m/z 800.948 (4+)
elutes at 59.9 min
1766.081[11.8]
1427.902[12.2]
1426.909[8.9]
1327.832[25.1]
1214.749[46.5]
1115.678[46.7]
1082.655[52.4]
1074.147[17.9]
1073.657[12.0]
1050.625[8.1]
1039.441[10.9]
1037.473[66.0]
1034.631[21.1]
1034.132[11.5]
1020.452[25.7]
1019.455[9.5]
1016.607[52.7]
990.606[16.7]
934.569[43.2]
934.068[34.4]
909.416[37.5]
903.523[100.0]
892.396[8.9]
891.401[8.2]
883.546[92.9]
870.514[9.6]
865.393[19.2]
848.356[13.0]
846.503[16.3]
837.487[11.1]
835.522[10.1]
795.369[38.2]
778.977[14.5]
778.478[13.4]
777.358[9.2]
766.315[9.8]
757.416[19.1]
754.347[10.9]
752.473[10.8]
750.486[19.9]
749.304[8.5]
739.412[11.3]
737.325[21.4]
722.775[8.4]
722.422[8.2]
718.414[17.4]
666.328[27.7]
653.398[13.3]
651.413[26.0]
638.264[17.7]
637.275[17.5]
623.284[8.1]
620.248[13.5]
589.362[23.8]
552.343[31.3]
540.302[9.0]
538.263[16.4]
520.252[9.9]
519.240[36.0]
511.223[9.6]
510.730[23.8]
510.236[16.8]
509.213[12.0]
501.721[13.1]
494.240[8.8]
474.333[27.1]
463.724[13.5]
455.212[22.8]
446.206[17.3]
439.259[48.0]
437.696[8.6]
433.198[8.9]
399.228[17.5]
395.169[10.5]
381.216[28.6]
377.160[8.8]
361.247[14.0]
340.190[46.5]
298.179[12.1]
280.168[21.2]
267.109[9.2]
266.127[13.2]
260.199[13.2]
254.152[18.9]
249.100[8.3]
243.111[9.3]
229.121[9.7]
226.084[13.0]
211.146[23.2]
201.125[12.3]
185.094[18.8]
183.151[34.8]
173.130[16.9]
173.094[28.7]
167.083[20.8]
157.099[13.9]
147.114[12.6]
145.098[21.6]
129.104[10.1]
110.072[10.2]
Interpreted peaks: 147.114 [y(1)], 260.199 [y(2)], 361.247 [y(3)], 474.333 [y(4)], 589.362 [y(5)], 846.503 [y(7)], 903.523 [y(8)], 1016.607 [y(9)], 1115.678 [y(10)], 1214.749 [y(11)], 1327.832 [y(12)], 1426.909 [y(13)], 778.478 [y(14)(2+)], 1766.081 [y(16)], 883.546 [y(16)(2+)], 934.068 [y(17)(2+)], 990.606 [y(18)(2+)], 1034.132 [y(19)(2+)], 1082.655 [y(20)(2+)], 173.094 [b(2)], 538.263 [b(5)], 666.328 [b(6)], 795.369 [b(7)], 909.416 [b(8)], 455.212 [b(8)(2+)], 1037.473 [b(9)], 519.240 [b(9)(2+)], 129.104 [y(1)-H2O], 1073.657 [y(20)-H2O(2+)], 1074.147 [y(20)-NH3(2+)], 254.152 [b(3)-H2O], 520.252 [b(5)-H2O], 777.358 [b(7)-H2O], 891.401 [b(8)-H2O], 892.396 [b(8)-NH3], 446.206 [b(8)-H2O(2+)], 1019.455 [b(9)-H2O], 1020.452 [b(9)-NH3], 510.236 [b(9)-H2O(2+)], 510.730 [b(9)-NH3(2+)], 145.098 [a(2)], 157.099 [internal PS-CO], 167.083 [internal PS-H2O], 173.130 [internal TV-CO], 183.151 [internal PI-CO], 185.094 [internal PS], 201.125 [internal TV], 211.146 [internal PI], 229.121 [internal VE], 243.111 [internal NQ], 249.100 [internal EH-H2O], 266.127 [internal HQ], 267.109 [internal EH], 280.168 [internal PSL-H2O], 298.179 [internal PSL], 340.190 [internal PIE], 377.160 [internal EHQ-H2O], 395.169 [internal EHQ], 399.228 [internal PSLT], 439.259 [internal PIEV], 494.240 [internal VEHQ], 509.213 [internal HQEN], 552.343 [internal PIEVI], 651.413 [internal PIEVIV], 110.072 [imm. H], 778.977 [y(14)(2+) M+1], 934.569 [y(17)(2+) M+1], 1034.631 [y(19)(2+) M+1], 1427.902 [y(13) M+1]
Possible peptides:
#1 ATVEHQENQPSLTPIEVIVVLGKEDLTIK - 99%
Mods: none; Elemental formula: C142H238N36O47; Calculated mass: 3199.7340 Da; Matched intensity: 80%; Cleavages seen: 23 of 28; Taxon: Homo sapiens

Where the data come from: The sample comes from Homo sapiens. Enzymatic digestion was performed using trypsin. Which fragmentation method? HCD.